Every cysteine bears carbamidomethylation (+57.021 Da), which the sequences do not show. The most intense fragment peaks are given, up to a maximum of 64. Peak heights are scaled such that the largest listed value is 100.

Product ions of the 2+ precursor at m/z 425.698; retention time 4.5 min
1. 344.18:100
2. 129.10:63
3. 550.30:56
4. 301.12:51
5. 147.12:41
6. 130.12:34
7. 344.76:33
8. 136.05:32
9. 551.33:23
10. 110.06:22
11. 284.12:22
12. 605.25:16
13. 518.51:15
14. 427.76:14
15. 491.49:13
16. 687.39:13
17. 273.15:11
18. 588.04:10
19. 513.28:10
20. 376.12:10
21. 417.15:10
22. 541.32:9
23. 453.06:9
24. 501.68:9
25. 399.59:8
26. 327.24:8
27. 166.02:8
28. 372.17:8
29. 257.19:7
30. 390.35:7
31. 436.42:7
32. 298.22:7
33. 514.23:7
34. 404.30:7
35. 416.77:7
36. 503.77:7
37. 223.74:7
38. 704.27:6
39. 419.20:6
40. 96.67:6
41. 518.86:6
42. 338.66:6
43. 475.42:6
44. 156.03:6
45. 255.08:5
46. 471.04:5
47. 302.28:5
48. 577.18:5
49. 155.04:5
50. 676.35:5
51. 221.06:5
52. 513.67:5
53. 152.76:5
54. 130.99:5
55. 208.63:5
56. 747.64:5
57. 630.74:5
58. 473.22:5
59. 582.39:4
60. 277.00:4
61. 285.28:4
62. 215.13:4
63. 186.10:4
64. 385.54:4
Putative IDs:
1. YHCSGVK (99%)
Formula: C36H55N11O11S
Explained intensity: 53%
Residues the ladder does not order: S4-G5
Peak labels: y1 at 147.12 | y4 at 390.35 | y5 at 550.30 | y6 at 687.39 | y6²⁺ at 344.18 | b2 at 301.12 | b5 at 605.25 | b6 at 704.27 | y1-H2O at 129.10 | y4-H2O at 372.17 | b2-NH3 at 284.12 | a2 at 273.15 | a6 at 676.35 | parent-H2O²⁺ at 416.77 | immonium H at 110.06 | y5 isotope at 551.33

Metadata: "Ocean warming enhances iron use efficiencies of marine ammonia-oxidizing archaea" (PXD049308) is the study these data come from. Organism of origin: Nitrosopumilus maritimus SCM1. Mid-exponential cells; proteins extracted by modified bead-beating method, trypsin digested; LC-MS/MS on Dionex nanoLC coupled to Thermo Orbitrap Fusion. Sample details: strain: SCM1; material: whole cells; medium: trace metal clean medium with 1 mM ammonia. Cleavage enzyme: trypsin. Measurements were performed with Orbitrap Fusion as the instrument. Fragments were measured at unit resolution, so match them within 0.5 m/z.